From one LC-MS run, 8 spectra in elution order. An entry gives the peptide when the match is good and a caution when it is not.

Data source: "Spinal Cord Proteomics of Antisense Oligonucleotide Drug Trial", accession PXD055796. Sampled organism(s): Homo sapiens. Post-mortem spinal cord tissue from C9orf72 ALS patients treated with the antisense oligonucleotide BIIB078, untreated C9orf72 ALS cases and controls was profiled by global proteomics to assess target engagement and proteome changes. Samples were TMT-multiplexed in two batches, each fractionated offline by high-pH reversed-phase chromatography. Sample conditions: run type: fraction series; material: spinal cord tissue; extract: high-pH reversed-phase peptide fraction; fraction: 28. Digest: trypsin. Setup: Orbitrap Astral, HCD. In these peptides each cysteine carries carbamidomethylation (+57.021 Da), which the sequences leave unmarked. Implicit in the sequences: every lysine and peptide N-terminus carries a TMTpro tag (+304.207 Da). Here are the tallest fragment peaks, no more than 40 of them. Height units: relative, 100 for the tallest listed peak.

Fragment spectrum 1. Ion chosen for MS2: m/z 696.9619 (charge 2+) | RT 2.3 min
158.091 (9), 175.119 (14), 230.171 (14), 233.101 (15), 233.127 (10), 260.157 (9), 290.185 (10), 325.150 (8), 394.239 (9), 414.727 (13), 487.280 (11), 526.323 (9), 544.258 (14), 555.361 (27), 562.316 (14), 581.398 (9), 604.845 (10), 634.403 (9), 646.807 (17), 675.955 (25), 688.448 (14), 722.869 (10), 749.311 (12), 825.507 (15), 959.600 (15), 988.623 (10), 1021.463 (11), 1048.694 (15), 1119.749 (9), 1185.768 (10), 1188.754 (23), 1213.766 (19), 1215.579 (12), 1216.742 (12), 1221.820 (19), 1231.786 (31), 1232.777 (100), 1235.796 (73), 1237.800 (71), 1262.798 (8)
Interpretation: KTPIAVR (high)
Intensity explained: 12%; Protein's organism: Homo sapiens
Fragment assignments: 158.091 (y1-NH3), 175.119 (y1), 555.361 (y5), 688.448 (parent-NH3++), 1048.694 (b4), 1119.749 (b5)

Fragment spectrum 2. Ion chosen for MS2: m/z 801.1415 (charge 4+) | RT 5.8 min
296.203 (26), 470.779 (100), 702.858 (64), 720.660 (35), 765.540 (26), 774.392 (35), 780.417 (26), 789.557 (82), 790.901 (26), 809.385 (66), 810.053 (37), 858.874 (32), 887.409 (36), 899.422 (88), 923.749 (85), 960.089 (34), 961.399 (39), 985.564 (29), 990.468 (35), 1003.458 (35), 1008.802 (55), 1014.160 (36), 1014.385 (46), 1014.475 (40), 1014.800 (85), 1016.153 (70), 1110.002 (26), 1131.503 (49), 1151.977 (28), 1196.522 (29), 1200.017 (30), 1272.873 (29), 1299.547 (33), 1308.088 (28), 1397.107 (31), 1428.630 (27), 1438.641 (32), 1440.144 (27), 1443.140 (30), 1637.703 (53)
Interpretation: ENVEYIEREESDGEYDEFGRK (low)
Fragment assignments: 470.779 (y5++), 702.858 (y9++), 809.385 (y17+++), 899.422 (b12++), 1131.503 (b16++)

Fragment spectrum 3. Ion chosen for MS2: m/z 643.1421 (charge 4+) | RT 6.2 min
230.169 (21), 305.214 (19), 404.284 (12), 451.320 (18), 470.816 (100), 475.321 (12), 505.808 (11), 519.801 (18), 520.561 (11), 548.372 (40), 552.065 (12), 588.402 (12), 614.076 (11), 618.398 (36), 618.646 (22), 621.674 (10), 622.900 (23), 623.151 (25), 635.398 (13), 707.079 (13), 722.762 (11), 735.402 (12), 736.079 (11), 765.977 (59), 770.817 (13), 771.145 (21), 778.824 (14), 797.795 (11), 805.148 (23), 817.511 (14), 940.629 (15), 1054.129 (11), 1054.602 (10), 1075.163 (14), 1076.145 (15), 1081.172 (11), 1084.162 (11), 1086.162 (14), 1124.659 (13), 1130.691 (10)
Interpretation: unidentified

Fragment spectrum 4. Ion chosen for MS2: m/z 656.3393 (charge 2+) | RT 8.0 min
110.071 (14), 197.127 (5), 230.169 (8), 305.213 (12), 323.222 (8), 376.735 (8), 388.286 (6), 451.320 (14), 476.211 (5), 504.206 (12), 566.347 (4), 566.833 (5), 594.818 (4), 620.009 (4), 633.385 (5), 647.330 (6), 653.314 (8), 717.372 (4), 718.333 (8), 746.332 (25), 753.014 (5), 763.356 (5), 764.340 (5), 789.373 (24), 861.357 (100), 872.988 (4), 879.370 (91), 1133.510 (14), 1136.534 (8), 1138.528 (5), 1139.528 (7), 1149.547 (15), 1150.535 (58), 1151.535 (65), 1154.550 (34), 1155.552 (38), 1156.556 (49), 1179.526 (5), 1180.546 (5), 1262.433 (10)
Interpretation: unassigned

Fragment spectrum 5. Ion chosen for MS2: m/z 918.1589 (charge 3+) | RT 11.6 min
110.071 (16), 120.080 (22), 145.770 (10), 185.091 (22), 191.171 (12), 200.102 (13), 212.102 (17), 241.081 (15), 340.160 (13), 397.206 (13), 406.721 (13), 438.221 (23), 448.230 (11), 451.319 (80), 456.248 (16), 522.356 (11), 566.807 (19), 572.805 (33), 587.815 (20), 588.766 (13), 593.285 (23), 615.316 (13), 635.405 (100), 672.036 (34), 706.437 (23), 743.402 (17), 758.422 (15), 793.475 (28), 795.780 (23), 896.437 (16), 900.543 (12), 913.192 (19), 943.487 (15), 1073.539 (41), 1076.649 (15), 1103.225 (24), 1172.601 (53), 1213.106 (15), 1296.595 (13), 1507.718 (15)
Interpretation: FQYCVAVGAQTFPSVSAPSK (high)
Intensity explained: 44%; Protein's organism: Homo sapiens
Fragment assignments: 120.080 (imm. F), 185.091 (internal PS), 200.102 (internal AQ), 451.319 (y1), 635.405 (y3), 706.437 (y4), 743.402 (b3), 793.475 (y5), 1073.539 (b6), 1172.601 (b7)

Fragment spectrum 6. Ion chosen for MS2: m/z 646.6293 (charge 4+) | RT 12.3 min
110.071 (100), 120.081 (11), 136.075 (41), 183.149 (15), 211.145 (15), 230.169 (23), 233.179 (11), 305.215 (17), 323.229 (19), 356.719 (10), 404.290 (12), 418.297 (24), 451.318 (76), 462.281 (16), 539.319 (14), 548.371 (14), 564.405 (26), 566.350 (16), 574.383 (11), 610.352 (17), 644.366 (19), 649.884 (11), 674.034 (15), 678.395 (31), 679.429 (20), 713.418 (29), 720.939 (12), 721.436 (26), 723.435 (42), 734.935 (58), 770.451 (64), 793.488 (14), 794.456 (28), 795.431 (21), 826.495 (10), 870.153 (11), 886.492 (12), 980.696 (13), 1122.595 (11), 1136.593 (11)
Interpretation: not identified

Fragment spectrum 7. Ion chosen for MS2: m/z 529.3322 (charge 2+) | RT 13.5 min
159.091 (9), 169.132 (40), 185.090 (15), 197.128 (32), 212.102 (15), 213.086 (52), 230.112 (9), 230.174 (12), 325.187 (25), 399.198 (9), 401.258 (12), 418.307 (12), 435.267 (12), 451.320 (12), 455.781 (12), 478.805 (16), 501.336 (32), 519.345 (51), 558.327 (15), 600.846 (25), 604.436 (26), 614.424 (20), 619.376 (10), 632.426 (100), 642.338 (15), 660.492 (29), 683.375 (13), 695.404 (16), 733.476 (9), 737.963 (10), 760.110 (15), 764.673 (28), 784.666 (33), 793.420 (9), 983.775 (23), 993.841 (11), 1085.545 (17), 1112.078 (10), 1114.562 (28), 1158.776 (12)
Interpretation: no peptide assigned

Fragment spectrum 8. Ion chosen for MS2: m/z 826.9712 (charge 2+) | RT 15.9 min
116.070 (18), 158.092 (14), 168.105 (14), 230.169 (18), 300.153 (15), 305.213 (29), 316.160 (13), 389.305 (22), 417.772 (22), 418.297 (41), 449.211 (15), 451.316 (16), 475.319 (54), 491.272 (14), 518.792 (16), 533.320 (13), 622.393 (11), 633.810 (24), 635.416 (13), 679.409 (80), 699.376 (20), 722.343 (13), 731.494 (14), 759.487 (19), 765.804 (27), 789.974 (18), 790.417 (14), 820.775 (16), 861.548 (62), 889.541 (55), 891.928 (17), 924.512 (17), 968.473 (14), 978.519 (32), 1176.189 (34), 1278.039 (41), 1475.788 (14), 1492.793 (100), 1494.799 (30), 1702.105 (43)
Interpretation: VEMFLGELLAAR (low)
Fragment assignments: 158.092 (y1-NH3), 305.213 (whole tag), 533.320 (b2), 924.512 (b5)